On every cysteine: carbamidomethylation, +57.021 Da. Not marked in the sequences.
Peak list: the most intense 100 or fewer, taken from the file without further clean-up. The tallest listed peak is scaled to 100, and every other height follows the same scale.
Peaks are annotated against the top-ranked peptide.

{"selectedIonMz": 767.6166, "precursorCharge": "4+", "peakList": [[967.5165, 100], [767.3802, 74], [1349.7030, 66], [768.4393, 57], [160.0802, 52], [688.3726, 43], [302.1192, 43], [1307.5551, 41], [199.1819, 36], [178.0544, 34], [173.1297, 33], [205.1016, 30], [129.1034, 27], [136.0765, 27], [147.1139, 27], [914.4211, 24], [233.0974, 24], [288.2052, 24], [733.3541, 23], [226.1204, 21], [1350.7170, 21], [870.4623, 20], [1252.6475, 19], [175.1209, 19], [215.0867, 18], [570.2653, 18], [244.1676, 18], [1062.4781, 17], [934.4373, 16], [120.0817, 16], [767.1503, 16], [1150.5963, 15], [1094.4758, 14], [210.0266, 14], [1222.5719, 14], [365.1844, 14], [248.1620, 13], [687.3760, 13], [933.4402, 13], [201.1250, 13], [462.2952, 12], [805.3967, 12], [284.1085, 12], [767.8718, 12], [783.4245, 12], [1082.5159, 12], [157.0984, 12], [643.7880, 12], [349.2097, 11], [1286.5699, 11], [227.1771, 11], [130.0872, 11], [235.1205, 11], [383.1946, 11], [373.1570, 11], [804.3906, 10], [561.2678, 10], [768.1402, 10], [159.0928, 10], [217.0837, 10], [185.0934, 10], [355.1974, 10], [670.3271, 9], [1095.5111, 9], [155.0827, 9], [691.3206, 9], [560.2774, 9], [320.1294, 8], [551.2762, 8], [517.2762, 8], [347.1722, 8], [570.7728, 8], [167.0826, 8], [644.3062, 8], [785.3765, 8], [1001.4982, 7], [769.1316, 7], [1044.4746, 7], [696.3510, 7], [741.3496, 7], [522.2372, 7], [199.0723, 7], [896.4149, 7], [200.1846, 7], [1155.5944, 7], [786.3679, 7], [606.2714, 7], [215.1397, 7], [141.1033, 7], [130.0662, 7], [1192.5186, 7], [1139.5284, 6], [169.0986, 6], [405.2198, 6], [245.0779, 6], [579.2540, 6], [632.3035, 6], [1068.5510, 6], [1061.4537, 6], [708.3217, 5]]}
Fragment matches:
- 147.1139: y1+ +K
- 248.1620: y2+ +T
- 349.2097: y3+ +T
- 462.2952: y4+ +L
- 783.4245: y7+ +SSF
- 870.4623: y8+ +S
- 967.5165: y9+ +P
- 1155.5944: y11+ +ST
- 1252.6475: y12+ +P
- 1349.7030: y13+ +P
- 233.0974: b2+ +MT
- 320.1294: b3+ +S
- 786.3679: b15++
- 129.1034: y1-H2O+
- 130.0872: y1-NH3+
- 804.3906: y15-NH3++
- 215.0867: b2-H2O+
- 302.1192: b3-H2O+
- 205.1016: a2+
- 226.1204: int(GPA)
- 355.1974: int(SIGP)
- 373.1570: int(PQM[Oxidation])
- 383.1946: int(PPST)
- 522.2372: int(PAESH)
- 708.3217: int(PHTPQM[Oxidation])
- 120.0817: F immonium
- 1350.7170: y13+ 13C
Call: MTSIGPAESHPHTPQM[Oxidation]PPSTPSSSFLTTK (very high, 98%)
Modified residues: oxidation on M16 | Theoretical neutral mass: 3066.4427 Da | Precursor mass error: -1.8 ppm | Explained intensity: 35% | Protein: Gamma-interferon-inducible protein 16 (IFI16, Q16666) | Residues: 472-500 | Observed mass: 3066.437 Da | Cleavage: one end was not made by the enzyme | Stretches of unproven order: M1-T2, I4-Q15, S19-T20, S23-F25

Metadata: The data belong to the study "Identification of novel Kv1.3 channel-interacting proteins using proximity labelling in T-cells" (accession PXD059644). The sample is from Homo sapiens. Proximity-labelling proteomics to find proteins interacting with the Kv1.3 potassium channel in Jurkat T cells. TurboID was fused to the N or C terminus of Kv1.3, or to a C-terminal fusion lacking the PDZ-binding motif, and stably expressed. Biotinylated proteins (streptavidin pull-down) and whole-cell proteomes were compared with untransduced control cells (n=3 per group). Conditions of this sample: strain: Jurkat clone E6-1; material: cells; medium: RPMI-1640 with 10% FBS. The enzyme used for digestion was trypsin. Data acquired on Q Exactive. Fragments with a clear isotope pattern were recalculated as singly charged ions.